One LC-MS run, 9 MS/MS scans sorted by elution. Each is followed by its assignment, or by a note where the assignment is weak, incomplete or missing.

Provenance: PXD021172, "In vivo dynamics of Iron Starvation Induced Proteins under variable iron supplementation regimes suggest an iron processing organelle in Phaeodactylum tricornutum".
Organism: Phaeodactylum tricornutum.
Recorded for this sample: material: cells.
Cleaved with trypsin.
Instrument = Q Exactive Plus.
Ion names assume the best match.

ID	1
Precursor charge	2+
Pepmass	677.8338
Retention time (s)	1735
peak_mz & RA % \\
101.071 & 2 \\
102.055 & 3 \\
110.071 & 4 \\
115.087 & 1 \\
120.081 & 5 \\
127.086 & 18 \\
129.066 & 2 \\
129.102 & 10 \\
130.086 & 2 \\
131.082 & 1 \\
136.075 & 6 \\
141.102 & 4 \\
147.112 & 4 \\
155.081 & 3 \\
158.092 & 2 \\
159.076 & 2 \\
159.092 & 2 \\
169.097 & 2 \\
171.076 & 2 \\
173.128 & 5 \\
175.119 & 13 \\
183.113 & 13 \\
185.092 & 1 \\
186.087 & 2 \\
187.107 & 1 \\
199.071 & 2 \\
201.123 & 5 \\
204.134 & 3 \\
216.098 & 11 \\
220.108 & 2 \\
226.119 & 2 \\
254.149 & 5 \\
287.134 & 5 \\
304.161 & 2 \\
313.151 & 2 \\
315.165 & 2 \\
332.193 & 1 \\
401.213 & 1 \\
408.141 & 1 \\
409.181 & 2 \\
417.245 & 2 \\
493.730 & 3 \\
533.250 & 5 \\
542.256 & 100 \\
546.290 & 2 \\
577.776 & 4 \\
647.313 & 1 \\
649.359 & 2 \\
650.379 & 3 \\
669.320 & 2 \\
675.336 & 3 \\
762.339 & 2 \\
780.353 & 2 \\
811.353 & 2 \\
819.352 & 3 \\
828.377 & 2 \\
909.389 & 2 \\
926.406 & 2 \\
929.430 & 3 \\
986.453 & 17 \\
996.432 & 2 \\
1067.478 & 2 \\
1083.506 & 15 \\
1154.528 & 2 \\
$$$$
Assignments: 175.119 -> y1 +R, 304.161 -> y2 +E, 417.245 -> y3 +L, 546.290 -> y4 +E, 675.336 -> y5 +E, 828.377 -> y6 +H(ox), 929.430 -> y7 +T, 986.453 -> y8 +G, 493.730 -> y8^2, 1083.506 -> y9 +P, 542.256 -> y9^2, 577.776 -> y10^2 +A, 201.123 -> b2 +LS, 158.092 -> y1-NH3, 287.134 -> y2-NH3, 811.353 -> y6-NH3, 533.250 -> y9-H2O^2, 183.113 -> b2-H2O, 254.149 -> b3-H2O, 173.128 -> a2, 669.320 -> p-NH3^2, 127.086 -> int(PG-CO), 131.082 -> int(SA-CO), 141.102 -> int(AP-CO), 155.081 -> int(PG), 159.076 -> int(SA), 169.097 -> int(AP), 226.119 -> int(APG), 313.151 -> int(SAPG), 409.181 -> int(PGTH(ox)), 102.055 -> imm E, 110.071 -> imm H
First choice: LSAPGTH(ox)EELER (prob. 90%)
Mods: oxidation on H7; Theoretical neutral mass: 1353.6525 Da; Protein match: glutamate-1-semialdehyde 2,1-aminomutase (PTTT1_LOCUS9835, A0A8J9S1V9); Residues: 302-313

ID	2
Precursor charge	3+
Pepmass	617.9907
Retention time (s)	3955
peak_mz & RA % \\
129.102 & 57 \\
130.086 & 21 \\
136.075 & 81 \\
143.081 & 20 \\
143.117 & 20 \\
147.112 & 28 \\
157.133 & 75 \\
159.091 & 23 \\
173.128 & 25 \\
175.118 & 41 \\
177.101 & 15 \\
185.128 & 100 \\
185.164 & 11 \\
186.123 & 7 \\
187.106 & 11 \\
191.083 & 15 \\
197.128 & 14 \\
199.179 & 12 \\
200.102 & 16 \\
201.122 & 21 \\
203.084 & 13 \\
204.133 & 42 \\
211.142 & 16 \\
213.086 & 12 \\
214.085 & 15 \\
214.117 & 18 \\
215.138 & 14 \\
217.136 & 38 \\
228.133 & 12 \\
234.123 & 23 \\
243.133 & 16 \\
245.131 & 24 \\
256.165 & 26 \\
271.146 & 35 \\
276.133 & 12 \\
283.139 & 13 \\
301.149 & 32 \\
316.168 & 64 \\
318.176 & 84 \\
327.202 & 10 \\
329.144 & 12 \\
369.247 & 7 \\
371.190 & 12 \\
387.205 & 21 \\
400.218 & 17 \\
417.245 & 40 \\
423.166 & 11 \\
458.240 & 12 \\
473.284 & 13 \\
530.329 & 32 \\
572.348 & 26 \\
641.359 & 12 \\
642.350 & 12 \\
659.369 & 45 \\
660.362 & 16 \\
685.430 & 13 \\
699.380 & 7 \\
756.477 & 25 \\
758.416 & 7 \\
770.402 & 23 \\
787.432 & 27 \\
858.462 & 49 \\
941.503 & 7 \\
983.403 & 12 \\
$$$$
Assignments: 147.112 -> y1 +K, 204.133 -> y2 +G, 318.176 -> y3 +N, 417.245 -> y4 +V, 530.329 -> y5 +L, 659.369 -> y6 +E, 787.432 -> y7 +Q, 858.462 -> y8 +A, 185.128 -> b2 +LA, 316.168 -> b3 +M, 699.380 -> b8, 129.102 -> y1-H2O, 130.086 -> y1-NH3, 186.123 -> y2-H2O, 187.106 -> y2-NH3, 301.149 -> y3-NH3, 400.218 -> y4-NH3, 641.359 -> y6-H2O, 770.402 -> y7-NH3, 941.503 -> y9-CH4SO, 157.133 -> a2, 143.081 -> int(AA), 200.102 -> int(AQ), 203.084 -> int(AM), 214.117 -> int(VN), 215.138 -> int(EL-CO), 217.136 -> int(ML-CO), 243.133 -> int(EL), 245.131 -> int(ML), 256.165 -> int(LAA), 276.133 -> int(AGF), 327.202 -> int(LVN), 329.144 -> int(AQE), 371.190 -> int(QEL), 387.205 -> int(AMLA), 423.166 -> int(AGFM(ox))
First choice: LAMLAAAGFM(ox)AQELVNGK as its M+1 isotope (prob. 99%)
Mods: oxidation on M10; Theoretical neutral mass: 1849.9430 Da; Protein match: Uncharacterized protein (PTTT1_LOCUS39300, A0A8J9SEX7); Residues: 152-169

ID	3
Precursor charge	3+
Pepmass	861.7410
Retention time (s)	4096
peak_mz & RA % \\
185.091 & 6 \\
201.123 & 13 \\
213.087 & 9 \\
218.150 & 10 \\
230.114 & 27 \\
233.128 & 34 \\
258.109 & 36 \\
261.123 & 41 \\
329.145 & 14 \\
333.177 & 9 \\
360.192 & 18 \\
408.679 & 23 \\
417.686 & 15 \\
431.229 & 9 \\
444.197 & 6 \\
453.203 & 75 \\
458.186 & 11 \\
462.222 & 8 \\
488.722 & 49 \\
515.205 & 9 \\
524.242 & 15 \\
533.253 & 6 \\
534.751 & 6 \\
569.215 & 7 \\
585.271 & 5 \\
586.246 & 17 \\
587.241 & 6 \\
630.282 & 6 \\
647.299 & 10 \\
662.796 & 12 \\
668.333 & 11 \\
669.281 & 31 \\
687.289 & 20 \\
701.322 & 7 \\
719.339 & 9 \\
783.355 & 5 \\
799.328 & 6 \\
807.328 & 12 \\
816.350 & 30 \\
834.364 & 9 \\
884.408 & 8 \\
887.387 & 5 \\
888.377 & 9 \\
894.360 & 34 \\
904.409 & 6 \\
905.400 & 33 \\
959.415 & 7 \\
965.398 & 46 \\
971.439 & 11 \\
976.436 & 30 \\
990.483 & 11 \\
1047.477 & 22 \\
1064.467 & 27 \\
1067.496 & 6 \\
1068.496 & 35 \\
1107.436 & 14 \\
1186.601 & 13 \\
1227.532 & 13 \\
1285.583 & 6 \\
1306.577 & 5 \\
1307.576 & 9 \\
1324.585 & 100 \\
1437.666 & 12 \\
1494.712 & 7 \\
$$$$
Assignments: 218.150 -> y2 +AK, 333.177 -> y3 +D, 462.222 -> y4 +E, 533.253 -> y5 +A, 647.299 -> y6 +N, 807.328 -> y7 +C(cam), 894.360 -> y8 +S, 965.398 -> y9 +A, 1064.467 -> y10 +V, 1227.532 -> y11 +Y, 1324.585 -> y12 +P, 662.796 -> y12^2, 1437.666 -> y13 +L, 719.339 -> y13^2, 258.109 -> b2 +AE(cam), 329.145 -> b3 +A, 458.186 -> b4 +E, 515.205 -> b5 +G, 586.246 -> b6 +A, 687.289 -> b7 +T, 834.364 -> b8 +F, 905.400 -> b9 +A, 976.436 -> b10 +A, 1047.477 -> b11 +A, 201.123 -> y2-NH3, 1306.577 -> y12-H2O, 990.483 -> y19-H2O^2, 669.281 -> b7-H2O, 816.350 -> b8-H2O, 887.387 -> b9-H2O, 230.114 -> a2, 233.128 -> int(PY-CO), 261.123 -> int(PY), 360.192 -> int(PYV), 431.229 -> int(PYVA)
First choice: AE(cam)AEGATFAAAVLPYVASC(cam)NAEDAK (prob. 50%) / (cam)-AEAEGATFAAAVLPYVASC(cam)NAEDAK (prob. 20%)

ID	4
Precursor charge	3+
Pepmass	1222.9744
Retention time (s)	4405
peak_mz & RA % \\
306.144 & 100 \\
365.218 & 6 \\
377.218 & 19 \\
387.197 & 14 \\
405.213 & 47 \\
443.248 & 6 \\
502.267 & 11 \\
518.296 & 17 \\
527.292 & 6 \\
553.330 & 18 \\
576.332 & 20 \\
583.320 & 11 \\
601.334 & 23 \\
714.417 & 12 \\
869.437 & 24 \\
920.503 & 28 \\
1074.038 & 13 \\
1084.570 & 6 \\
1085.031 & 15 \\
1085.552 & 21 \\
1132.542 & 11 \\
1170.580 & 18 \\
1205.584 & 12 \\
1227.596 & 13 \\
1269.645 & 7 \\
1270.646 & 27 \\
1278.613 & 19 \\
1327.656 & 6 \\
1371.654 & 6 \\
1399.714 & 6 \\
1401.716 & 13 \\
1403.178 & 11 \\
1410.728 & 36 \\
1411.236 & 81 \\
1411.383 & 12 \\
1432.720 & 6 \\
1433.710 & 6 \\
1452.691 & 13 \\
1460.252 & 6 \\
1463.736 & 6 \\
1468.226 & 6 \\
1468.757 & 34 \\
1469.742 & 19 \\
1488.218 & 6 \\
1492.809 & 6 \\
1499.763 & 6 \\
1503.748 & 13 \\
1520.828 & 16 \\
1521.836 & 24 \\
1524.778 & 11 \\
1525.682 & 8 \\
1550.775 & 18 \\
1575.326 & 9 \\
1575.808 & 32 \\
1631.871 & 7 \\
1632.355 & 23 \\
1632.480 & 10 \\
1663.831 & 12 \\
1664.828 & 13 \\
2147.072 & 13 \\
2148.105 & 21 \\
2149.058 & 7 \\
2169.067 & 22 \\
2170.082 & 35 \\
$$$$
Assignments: 576.332 -> y6, 920.503 -> y10, 1278.613 -> y13 +NED, 1463.736 -> y15 +GK, 1550.775 -> y16 +S, 1663.831 -> y17 +I, 2169.067 -> y22, 1085.031 -> y22^2, 1410.728 -> y29^2, 1468.226 -> y30^2 +D, 1524.778 -> y31^2 +L, 1575.326 -> y32^2 +T, 1631.871 -> y33^2 +L, 306.144 -> b3 +SFA, 405.213 -> b4 +V, 518.296 -> b5 +L, 1401.716 -> y29-H2O^2, 387.197 -> b4-H2O, 601.334 -> b6-H2O, 714.417 -> b7-H2O, 1488.218 -> b30-NH3^2, 377.218 -> a4, 443.248 -> int(LTLD), 553.330 -> int(PALTVA), 1411.236 -> y29^2 iso1, 1664.828 -> y17 iso1, 2170.082 -> y22 iso1
First choice: SFAVLTLDPALTVAVPEGTVISGKNEDGSTVSGTALK and a sodium ion in place of a proton (+21.982 Da), position not fixed by the fragments (prob. 40%)

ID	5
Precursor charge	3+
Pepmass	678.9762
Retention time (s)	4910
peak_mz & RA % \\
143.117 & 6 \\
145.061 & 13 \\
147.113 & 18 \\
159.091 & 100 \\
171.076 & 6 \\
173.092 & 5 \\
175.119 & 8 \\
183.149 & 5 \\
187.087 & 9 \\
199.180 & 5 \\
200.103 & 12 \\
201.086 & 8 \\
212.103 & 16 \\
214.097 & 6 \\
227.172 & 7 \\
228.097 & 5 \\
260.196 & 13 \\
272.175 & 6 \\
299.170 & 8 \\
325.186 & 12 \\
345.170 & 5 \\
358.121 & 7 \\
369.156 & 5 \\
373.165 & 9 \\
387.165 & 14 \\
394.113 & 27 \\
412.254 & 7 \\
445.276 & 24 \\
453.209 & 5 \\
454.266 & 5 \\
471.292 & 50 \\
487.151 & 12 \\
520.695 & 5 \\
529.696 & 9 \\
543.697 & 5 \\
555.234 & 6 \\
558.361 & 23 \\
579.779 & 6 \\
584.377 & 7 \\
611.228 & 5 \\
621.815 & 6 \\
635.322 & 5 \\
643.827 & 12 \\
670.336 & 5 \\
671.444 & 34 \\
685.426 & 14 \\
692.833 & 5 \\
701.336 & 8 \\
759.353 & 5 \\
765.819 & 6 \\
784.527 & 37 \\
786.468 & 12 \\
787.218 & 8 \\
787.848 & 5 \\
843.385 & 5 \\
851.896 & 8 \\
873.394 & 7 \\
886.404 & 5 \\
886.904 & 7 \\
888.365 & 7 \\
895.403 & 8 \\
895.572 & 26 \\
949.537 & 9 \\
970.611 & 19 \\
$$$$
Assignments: 147.113 -> y1 +K, 260.196 -> y2 +L, 471.292 -> y4 +PN, 584.377 -> y5 +L, 685.426 -> y6 +T, 786.468 -> y7 +T, 949.537 -> y8 +Y, 701.336 -> y11^2 +D(ca)WL, 851.896 -> y13^2 +WD, 895.403 -> y14^2 +S, 145.061 -> b2 +SG, 787.218 -> b7, 454.266 -> y4-NH3, 692.833 -> y11-NH3^2, 843.385 -> y13-NH3^2, 886.404 -> y14-H2O^2, 886.904 -> y14-NH3^2, 228.097 -> b3-H2O, 325.186 -> int(LPN), 159.091 -> imm W
First choice: SGTSWDDWLYTTLPNLK plus a calcium ion in place of two protons (+37.947 Da), site not determined (prob. 90%)
Protein match: Flavodoxin-like domain-containing protein (PTTT1_LOCUS35102, A0A8J9X989); Residues: 99-115

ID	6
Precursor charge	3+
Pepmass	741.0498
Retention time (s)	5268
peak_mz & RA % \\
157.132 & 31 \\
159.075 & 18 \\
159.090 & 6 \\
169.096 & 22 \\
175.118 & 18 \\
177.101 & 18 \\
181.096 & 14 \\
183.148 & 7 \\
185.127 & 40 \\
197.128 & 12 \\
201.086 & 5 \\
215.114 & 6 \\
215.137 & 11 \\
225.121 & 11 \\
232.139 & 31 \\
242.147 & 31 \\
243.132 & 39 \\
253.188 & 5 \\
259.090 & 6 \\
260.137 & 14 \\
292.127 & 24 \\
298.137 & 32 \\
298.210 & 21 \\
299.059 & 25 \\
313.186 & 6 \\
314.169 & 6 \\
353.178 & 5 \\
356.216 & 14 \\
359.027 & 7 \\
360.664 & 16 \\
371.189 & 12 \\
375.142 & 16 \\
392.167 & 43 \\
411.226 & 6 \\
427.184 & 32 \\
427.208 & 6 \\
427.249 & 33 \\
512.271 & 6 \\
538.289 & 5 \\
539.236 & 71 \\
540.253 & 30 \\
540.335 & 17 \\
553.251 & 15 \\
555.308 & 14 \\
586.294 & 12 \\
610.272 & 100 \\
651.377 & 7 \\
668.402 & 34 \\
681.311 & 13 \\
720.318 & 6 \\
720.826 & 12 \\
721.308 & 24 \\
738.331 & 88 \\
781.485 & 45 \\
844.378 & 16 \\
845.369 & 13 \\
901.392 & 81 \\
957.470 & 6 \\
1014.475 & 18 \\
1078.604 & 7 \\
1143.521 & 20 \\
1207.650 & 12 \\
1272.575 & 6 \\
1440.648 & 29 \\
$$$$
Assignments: -
First choice: no reliable match

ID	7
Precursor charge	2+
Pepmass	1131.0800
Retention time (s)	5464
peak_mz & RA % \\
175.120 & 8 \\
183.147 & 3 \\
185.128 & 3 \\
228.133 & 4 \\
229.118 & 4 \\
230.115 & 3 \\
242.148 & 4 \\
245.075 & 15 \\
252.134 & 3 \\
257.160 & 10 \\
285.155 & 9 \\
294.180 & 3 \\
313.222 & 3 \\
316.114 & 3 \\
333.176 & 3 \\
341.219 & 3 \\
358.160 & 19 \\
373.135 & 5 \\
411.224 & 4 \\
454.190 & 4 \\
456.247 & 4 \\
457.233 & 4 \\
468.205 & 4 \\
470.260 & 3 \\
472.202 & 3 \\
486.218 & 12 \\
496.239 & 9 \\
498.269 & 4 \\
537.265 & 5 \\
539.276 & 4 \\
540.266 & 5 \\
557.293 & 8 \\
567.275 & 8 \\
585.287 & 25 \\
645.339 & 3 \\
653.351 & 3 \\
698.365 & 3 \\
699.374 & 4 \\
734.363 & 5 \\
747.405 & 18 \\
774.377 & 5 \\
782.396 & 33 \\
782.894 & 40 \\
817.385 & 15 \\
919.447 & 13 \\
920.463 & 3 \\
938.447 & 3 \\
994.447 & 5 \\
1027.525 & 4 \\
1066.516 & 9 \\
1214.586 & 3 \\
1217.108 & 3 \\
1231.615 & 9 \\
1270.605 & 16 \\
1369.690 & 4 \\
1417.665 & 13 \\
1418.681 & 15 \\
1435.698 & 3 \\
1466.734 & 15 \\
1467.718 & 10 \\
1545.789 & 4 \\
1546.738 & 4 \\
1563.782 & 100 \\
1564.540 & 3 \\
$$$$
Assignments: 333.176 -> y3 +ADK, 537.265 -> y5 +GF, 747.405 -> y7 +PL, 919.447 -> y8 +D(cam), 1066.516 -> y9 +F, 1270.605 -> y11 +GF, 1369.690 -> y12 +V, 1466.734 -> y13 +P, 1563.782 -> y14 +P, 782.396 -> y14^2, 245.075 -> b2 +ED, 358.160 -> b3 +L, 457.233 -> b4 +V, 585.287 -> b6 +GA, 698.365 -> b7 +I, 1545.789 -> y14-H2O, 1546.738 -> y14-NH3, 496.239 -> b5-H2O, 567.275 -> b6-H2O, 557.293 -> a6, 185.128 -> int(AI), 228.133 -> int(VGA), 229.118 -> int(DL), 242.148 -> int(GAI), 294.180 -> int(PPV), 341.219 -> int(LVGA), 498.269 -> int(PPVGF), 645.339 -> int(PPVGFF), 782.894 -> y14^2 iso1
First choice: EDLVGAIPPVGFFD(cam)PLGFADK (prob. 90%)
Mods: carbamidomethylation on D14; Theoretical neutral mass: 2260.1416 Da; Protein match: Uncharacterized protein (PTTT1_LOCUS39300, A0A8J9SEX7); Residues: 2-22

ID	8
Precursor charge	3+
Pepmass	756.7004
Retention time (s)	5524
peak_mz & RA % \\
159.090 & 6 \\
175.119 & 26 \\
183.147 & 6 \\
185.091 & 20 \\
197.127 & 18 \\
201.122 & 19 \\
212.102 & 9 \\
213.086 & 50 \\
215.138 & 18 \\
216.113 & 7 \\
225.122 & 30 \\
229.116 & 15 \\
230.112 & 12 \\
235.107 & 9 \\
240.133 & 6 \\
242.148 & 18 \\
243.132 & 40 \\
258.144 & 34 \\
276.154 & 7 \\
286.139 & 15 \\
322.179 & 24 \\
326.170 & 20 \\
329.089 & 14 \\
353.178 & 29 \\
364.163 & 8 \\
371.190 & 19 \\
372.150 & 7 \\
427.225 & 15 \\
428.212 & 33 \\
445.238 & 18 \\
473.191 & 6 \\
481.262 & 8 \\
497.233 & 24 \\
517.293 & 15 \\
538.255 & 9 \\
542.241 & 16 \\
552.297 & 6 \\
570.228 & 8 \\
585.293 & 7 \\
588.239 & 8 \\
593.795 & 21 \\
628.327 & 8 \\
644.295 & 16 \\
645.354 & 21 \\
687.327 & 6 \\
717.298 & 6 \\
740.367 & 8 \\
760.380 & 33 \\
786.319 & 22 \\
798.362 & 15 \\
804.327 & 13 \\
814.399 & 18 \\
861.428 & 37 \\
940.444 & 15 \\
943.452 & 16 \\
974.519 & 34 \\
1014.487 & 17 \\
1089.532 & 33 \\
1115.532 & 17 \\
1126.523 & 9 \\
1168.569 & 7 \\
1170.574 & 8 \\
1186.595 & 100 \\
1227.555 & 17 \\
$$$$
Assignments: 276.154 -> y2 +EK, 517.293 -> y4 +QI, 645.354 -> y5 +Q, 760.380 -> y6 +D, 861.428 -> y7 +T, 974.519 -> y8 +L, 1089.532 -> y9 +D, 1186.595 -> y10 +P, 593.795 -> y10^2, 243.132 -> b2 +(fo)-LT, 371.190 -> b3 +Q, 428.212 -> b4 +G, 588.239 -> b5 +C(cam), 258.144 -> y2-H2O, 628.327 -> y5-NH3, 1168.569 -> y10-H2O, 585.293 -> y10-NH3^2, 940.444 -> y16-H2O^2, 225.122 -> b2-H2O, 353.178 -> b3-H2O, 570.228 -> b5-H2O, 717.298 -> b6-H2O, 804.327 -> b7-H2O, 215.138 -> a2, 185.091 -> int(PD-CO), 201.122 -> int(DL-CO), 212.102 -> int(TQ-H2O), 213.086 -> int(PD), 229.116 -> int(DL), 230.112 -> int(TQ), 235.107 -> int(FS), 242.148 -> int(QI), 326.170 -> int(LPD), 372.150 -> int(DQQ), 542.241 -> int(PDLTD)
First choice: (fo)-LTQGC(cam)FSFLPDLTDQQIEK (prob. 85%)
Mods: formylation on the N-terminus and carbamidomethylation on C5; Theoretical neutral mass: 2267.0780 Da; Protein match: Multifunctional fusion protein (rbcS, Q9TK51); Residues: 3-21

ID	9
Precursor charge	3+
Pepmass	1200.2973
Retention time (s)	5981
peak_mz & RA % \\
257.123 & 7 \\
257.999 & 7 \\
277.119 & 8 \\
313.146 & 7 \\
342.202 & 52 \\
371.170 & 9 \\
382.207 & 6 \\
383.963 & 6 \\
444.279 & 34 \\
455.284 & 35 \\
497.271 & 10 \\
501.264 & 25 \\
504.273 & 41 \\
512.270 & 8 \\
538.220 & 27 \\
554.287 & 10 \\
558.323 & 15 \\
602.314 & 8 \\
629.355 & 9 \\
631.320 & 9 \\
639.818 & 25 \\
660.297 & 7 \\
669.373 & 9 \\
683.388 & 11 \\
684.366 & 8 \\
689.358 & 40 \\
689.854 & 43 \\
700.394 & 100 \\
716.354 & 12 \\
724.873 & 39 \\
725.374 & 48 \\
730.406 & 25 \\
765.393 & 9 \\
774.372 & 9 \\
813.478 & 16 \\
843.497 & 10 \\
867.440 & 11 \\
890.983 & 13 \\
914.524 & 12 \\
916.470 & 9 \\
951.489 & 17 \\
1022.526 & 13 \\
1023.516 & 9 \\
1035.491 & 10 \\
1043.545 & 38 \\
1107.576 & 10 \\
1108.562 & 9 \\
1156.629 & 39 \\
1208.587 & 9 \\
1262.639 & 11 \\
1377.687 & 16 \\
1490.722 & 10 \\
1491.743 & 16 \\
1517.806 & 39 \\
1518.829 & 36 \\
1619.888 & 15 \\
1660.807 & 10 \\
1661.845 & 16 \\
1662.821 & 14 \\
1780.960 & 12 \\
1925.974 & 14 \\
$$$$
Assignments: -
First choice: unidentified